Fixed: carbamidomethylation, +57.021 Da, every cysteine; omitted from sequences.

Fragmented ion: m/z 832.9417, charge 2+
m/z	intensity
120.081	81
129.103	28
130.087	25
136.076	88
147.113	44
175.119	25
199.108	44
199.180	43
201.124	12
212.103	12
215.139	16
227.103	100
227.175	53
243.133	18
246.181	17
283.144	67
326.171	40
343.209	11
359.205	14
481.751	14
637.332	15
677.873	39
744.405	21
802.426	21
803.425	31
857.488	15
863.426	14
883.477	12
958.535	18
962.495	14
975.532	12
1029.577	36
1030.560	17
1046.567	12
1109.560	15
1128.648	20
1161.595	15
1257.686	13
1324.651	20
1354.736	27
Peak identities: 147.113 = y1+ | 246.181 = y2+ | 744.405 = y6+ | 857.488 = y7+ | 958.535 = y8+ | 1029.577 = y9+ | 1128.648 = y10+ | 1257.686 = y11+ | 1354.736 = y12+ | 677.873 = y12++ | 129.103 = y1-H2O+ | 130.087 = y1-NH3+ | 283.144 = a2+ | 199.108 = internal PE-CO | 215.139 = internal TL | 227.103 = internal PE | 326.171 = internal PEV | 120.081 = immonium F | 136.076 = immonium Y
Likeliest peptide: FYPEVATLHDVFVK
Match probability: 99%
Alternatives: -
Error: +4.7 ppm; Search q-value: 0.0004; Organism: Caenorhabditis elegans; Measured neutral mass: 1663.869 Da

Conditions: Species listed for the study: Caenorhabditis elegans and Homo sapiens. The protein sample was treated with trypsin for digestion. Acquisition details: instrument Q Exactive HF, fragmentation HCD.